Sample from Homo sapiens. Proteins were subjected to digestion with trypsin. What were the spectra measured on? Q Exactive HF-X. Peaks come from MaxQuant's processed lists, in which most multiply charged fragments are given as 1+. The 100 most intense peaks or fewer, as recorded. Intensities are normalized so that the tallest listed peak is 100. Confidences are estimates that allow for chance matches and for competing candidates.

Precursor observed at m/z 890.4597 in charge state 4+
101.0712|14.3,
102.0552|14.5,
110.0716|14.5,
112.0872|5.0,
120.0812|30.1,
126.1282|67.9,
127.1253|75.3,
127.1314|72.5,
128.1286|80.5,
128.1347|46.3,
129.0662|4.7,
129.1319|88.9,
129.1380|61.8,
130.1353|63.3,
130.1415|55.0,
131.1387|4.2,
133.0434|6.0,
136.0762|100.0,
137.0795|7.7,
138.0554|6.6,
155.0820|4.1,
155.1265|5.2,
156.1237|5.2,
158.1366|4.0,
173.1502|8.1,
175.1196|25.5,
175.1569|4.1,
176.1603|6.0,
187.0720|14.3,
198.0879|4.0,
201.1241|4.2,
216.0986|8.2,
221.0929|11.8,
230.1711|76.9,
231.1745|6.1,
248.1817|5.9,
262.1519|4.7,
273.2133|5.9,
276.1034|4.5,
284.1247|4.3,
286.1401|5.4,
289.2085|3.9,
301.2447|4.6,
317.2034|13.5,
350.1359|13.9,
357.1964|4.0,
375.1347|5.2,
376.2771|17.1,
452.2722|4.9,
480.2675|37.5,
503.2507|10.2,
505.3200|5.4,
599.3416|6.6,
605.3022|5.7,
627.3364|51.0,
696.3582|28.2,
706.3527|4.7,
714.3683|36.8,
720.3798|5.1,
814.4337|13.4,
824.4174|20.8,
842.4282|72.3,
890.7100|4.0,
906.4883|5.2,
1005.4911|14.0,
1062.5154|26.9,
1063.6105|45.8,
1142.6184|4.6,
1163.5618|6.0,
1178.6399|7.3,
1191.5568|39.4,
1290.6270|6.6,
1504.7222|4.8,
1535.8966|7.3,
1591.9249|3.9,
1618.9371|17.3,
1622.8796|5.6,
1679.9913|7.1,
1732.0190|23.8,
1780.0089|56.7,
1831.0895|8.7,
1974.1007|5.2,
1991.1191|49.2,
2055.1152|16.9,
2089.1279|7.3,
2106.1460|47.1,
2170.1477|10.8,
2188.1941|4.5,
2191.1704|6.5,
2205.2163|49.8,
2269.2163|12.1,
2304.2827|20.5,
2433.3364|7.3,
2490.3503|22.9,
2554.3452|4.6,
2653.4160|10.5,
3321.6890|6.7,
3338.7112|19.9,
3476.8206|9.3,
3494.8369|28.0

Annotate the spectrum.
136.0762 [immonium Y], 129.1319 [reporter ion], 128.1286 [reporter ion], 230.1711 [tag ion], 127.1253 [reporter ion], 127.1314 [reporter ion], 842.4282 [b5], 126.1282 [reporter ion], 130.1353 [reporter ion], 129.1380 [reporter ion], 130.1415 [reporter ion], 627.3364 [b3], 2205.2163 [y15-CH4SO], 1991.1191 [y13-CH4SO], 2106.1460 [y14-CH4SO], 128.1347 [reporter ion], 1063.6105 [y7], 1191.5568 [b8], 480.2675 [b2], 714.3683 [b4], 120.0812 [immonium F], 696.3582 [b4-H2O], 1062.5154 [b7], 175.1196 [y1], 1732.0190 [y11-CH4SO], 2490.3503 [y18-CH4SO], 824.4174 [b5-H2O], 2304.2827 [y16-CH4SO], 1618.9371 [y10-CH4SO], 2055.1152 [y13], 102.0552 [immonium E], 187.0720 [internal-GE], 101.0712 [immonium Q], 1005.4911 [b6], 350.1359 [internal-YGE], 317.2034 [b1], 814.4337 [a5], 2269.2163 [y15], 221.0929 [internal-YG], 2170.1477 [y14], 2653.4160 [y19-CH4SO], 1831.0895 [y12-CH4SO], 216.0986 [internal-SQ], 137.0795 [immonium Y isotope], 1178.6399 [y8], 2433.3364 [y17-CH4SO], 1535.8966 [y9], 1290.6270 [b9], 599.3416 [y11 3+], 231.1745 [tag ion isotope], 1163.5618 [a8], 133.0434 [immonium C(cam)], 605.3022 [y5], 286.1401 [internal-GEV], 375.1347 [internal-VDC(+57.02)], 112.0872 [immonium R-NH3], 452.2722 [a2], 1504.7222 [b11], 262.1519 [y2], 706.3527 [y6], 2554.3452 [y18], 131.1387 [reporter ion], 198.0879 [internal-SQ-H2O], 289.2085 [a1]

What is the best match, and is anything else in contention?
(+229.16)-SYFSQYGEVVDC(+57.02)VIM(+15.99)K(+229.16)DK(+229.16)TTNQSR
Probability correct: 99%

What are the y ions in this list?
y1, y2, y5, y6, y7, y8, y9, y11, y13, y14, y15 and y18.

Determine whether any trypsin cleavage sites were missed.
The missed-cleavage count is 2, with no cut after K16 and K18.

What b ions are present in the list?
b1, b2, b3, b4, b5, b6, b7, b8, b9 and b11.